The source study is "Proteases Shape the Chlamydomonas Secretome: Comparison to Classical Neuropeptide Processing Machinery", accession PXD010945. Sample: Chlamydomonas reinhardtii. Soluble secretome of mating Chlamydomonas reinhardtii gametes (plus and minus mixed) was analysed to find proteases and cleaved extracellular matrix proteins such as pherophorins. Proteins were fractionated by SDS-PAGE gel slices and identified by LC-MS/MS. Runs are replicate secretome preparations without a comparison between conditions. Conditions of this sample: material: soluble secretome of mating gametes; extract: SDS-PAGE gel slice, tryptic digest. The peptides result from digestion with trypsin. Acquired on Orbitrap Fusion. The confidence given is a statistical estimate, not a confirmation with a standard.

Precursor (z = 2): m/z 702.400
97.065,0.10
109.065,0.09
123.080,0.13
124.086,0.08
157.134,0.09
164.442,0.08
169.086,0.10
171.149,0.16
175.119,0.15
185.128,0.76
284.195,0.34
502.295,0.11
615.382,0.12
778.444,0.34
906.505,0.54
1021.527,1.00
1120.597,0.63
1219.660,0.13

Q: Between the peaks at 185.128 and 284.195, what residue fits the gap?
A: The interval measures 99.067 and matches valine (V), residue mass 99.068.

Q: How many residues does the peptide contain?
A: The peptide is 12 residues long.

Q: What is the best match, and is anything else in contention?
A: LAVVDQYLEVVR
Confidence: confident, 99%
Other candidates: none found

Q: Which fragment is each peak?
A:
157.134: a2
175.119: y1
185.128: b2
284.195: b3
502.295: y4
615.382: y5
778.444: y6
906.505: y7
1021.527: y8
1120.597: y9
1219.660: y10